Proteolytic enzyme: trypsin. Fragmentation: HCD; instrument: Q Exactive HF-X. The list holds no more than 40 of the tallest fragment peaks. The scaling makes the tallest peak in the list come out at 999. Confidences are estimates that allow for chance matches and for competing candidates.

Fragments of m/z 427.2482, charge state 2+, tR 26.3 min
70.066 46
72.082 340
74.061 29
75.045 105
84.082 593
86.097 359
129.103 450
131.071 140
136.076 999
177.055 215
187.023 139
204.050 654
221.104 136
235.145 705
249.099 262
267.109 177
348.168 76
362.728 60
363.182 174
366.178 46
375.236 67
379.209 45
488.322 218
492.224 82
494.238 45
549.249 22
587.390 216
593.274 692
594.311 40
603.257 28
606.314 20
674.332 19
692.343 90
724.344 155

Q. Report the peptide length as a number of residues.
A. Residue count: 7.

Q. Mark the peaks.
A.
375.236	y3 +LSR
488.322	y4 +L
587.390	y5 +V
362.728	y6^2+ +H
267.109	b2 +EH
366.178	b3 +V
249.099	b2-H2O
348.168	b3-H2O
72.082	imm. V
86.097	imm. L/I

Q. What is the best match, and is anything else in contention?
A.
1) EHVLLSR 0.98

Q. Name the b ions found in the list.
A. b2 and b3.

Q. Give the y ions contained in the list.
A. y3, y4, y5 and y6.

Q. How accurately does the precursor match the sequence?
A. Computed m/z 427.2482, giving +0.1 ppm error.

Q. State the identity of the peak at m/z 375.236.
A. For m/z 375.236, the assignment is y3: the last 3 residues (LSR), charge 1+.